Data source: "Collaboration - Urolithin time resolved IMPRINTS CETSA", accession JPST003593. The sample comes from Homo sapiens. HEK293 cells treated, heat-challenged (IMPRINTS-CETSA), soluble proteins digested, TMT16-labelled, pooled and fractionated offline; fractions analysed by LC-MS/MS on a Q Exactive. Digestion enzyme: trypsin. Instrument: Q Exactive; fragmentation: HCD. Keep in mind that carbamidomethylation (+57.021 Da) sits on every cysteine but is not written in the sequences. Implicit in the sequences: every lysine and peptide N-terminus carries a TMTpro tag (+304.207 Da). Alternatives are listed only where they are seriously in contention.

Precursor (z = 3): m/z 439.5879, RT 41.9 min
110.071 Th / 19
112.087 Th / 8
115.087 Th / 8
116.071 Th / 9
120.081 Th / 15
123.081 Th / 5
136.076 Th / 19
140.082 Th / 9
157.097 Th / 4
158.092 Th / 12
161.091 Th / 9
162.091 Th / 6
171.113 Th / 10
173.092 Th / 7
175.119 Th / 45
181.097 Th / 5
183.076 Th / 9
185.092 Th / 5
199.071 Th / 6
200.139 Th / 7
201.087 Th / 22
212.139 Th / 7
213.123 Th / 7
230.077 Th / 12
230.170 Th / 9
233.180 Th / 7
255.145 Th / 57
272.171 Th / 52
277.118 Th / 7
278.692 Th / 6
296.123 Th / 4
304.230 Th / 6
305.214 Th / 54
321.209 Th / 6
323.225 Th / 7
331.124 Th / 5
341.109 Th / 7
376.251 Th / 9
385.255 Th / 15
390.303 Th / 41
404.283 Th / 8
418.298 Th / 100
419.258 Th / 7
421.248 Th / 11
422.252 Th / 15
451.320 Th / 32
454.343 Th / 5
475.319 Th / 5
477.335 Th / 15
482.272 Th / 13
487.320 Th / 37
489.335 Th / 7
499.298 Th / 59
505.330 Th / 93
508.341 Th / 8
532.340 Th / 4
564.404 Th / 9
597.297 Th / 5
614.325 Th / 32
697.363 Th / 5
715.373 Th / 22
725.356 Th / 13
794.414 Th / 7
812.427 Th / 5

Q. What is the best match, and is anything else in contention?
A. LSPTDNLPR [confident]

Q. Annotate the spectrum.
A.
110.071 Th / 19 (?)
112.087 Th / 8 (Imm-R-NH3)
115.087 Th / 8 (?)
116.071 Th / 9 (?)
120.081 Th / 15 (?)
123.081 Th / 5 (?)
136.076 Th / 19 (?)
140.082 Th / 9 (?)
157.097 Th / 4 (internal-SP-CO)
158.092 Th / 12 (y1-NH3)
161.091 Th / 9 (?)
162.091 Th / 6 (?)
171.113 Th / 10 (?)
173.092 Th / 7 (?)
175.119 Th / 45 (y1)
181.097 Th / 5 (?)
183.076 Th / 9 (?)
185.092 Th / 5 (internal-SP)
199.071 Th / 6 (?)
200.139 Th / 7 (?)
201.087 Th / 22 (?)
212.139 Th / 7 (?)
213.123 Th / 7 (?)
230.077 Th / 12 (internal-DN)
230.170 Th / 9 (?)
233.180 Th / 7 (?)
255.145 Th / 57 (y2-NH3)
272.171 Th / 52 (y2)
277.118 Th / 7 (?)
278.692 Th / 6 (?)
296.123 Th / 4 (?)
304.230 Th / 6 (?)
305.214 Th / 54 (tag ion)
321.209 Th / 6 (?)
323.225 Th / 7 (?)
331.124 Th / 5 (internal-TDN)
341.109 Th / 7 (?)
376.251 Th / 9 (?)
385.255 Th / 15 (y3)
390.303 Th / 41 (a1)
404.283 Th / 8 (?)
418.298 Th / 100 (b1)
419.258 Th / 7 (?)
421.248 Th / 11 (?)
422.252 Th / 15 (?)
451.320 Th / 32 (?)
454.343 Th / 5 (?)
475.319 Th / 5 (?)
477.335 Th / 15 (a2)
482.272 Th / 13 (y4-NH3)
487.320 Th / 37 (b2-H2O)
489.335 Th / 7 (?)
499.298 Th / 59 (y4)
505.330 Th / 93 (b2)
508.341 Th / 8 (?)
532.340 Th / 4 (?)
564.404 Th / 9 (?)
597.297 Th / 5 (y5-NH3)
614.325 Th / 32 (y5)
697.363 Th / 5 (y6-H2O)
715.373 Th / 22 (y6)
725.356 Th / 13 (?)
794.414 Th / 7 (y7-H2O)
812.427 Th / 5 (y7)

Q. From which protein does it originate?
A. 2',3'-cyclic-nucleotide 3'-phosphodiesterase (CNP, P09543), residues 317 to 325.

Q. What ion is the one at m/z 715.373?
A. The peak at m/z 715.373 is y6: the last 6 residues (TDNLPR), charge 1+.

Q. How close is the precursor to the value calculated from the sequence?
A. Calculated m/z: 439.5880; error: -0.1 ppm.

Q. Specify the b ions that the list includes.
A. b1 and b2.